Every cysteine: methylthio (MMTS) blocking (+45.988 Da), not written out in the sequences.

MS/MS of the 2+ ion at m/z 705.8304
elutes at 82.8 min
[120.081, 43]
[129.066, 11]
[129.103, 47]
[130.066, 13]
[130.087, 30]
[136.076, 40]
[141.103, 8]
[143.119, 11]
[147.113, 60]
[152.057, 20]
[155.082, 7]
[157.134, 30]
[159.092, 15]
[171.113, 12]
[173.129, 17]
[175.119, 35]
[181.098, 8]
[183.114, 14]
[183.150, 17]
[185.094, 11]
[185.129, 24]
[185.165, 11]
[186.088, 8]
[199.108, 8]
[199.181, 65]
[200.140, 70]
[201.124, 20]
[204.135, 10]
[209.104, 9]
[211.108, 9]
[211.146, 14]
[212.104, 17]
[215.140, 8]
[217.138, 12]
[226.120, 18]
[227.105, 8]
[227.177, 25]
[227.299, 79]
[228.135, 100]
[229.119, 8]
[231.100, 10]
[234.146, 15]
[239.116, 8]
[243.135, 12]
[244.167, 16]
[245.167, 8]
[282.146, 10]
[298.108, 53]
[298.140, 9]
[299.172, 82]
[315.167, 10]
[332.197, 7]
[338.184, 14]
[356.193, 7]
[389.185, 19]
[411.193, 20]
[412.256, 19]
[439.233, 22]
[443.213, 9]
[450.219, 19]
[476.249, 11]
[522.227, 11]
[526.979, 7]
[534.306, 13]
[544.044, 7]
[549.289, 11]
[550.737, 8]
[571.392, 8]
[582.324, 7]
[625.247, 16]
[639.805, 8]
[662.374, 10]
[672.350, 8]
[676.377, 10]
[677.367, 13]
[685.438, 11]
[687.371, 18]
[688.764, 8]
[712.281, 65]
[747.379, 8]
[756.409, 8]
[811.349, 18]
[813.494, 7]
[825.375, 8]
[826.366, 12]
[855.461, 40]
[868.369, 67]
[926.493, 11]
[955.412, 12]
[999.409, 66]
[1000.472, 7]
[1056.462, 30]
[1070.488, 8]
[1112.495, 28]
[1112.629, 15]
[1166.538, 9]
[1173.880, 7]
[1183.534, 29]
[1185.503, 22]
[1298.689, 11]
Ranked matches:
1. NLALMGVSCGSQGK	99%
PTMs: only the fixed ones
Elemental formula: C56H99N17O19S3
Theoretical neutral mass: 1409.6465 Da
Error: -0.2 ppm
Matched intensity: 38%
Bonds covered: 11 of 13
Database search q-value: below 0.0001
Precursor neutral mass: 1409.646 Da
Order not fixed by the main ion series: N1-L2, G10-S11
Peak assignments: 129.103 = y1-18 | 130.087 = y1-17 | 147.113 = y1 | 200.140 = a2 | 204.135 = y2 | 211.108 = b2-17 | 228.135 = b2 | 282.146 = b3-17 | 299.172 = b3 | 315.167 = y3-17 | 332.197 = y3 | 412.256 = b4 | 476.249 = y5 | 625.247 = y6 | 639.805 = y13-18^2 | 712.281 = y7 | 811.349 = y8 | 868.369 = y9 | 999.409 = y10 | 1112.495 = y11 | 1183.534 = y12

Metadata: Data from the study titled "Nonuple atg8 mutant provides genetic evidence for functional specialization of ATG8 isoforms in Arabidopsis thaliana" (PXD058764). Taxonomy: Arabidopsis thaliana. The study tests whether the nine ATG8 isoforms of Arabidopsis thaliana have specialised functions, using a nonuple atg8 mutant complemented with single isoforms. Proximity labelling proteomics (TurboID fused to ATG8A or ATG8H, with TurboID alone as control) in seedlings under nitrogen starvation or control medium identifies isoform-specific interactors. Recorded for this sample: strain: Col-0; material: seedlings, 7-day-old; extract: streptavidin pull-down of biotinylated proteins, on-bead trypsin digest. Digest: trypsin. Acquisition: HCD on Orbitrap Exploris 480.